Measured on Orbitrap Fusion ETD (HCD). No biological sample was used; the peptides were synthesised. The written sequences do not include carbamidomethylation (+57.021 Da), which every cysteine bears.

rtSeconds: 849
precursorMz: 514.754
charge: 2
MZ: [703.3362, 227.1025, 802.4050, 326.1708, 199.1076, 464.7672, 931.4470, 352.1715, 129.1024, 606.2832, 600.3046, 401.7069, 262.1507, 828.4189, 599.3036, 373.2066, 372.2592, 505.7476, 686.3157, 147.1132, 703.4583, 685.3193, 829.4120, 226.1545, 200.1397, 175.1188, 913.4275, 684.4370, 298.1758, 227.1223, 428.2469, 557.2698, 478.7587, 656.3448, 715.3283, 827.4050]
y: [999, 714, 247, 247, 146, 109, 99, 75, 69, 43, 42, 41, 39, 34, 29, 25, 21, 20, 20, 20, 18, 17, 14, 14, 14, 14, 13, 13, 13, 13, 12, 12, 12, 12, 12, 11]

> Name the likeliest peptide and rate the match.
{"PEVPSQESR": "secure"}

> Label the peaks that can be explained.
y1 175.12, a2 199.11, b2 227.10, y2 262.15, a3 298.18, b3 326.17, y6++ 352.17, y7++ 401.71, precursor-H2O++ 505.75, y5 606.28, y6-H2O 685.32, y6-NH3 686.32, y6 703.34, y7 802.41, y8 931.45

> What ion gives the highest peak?
At m/z 703.3362 the ion is y6, which denotes the last 6 residues (PSQESR), charge 1+.

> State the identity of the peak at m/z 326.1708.
The peak at m/z 326.1708 is assigned to b3, which represents the first 3 residues (PEV), charge 1+.

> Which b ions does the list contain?
b2 and b3.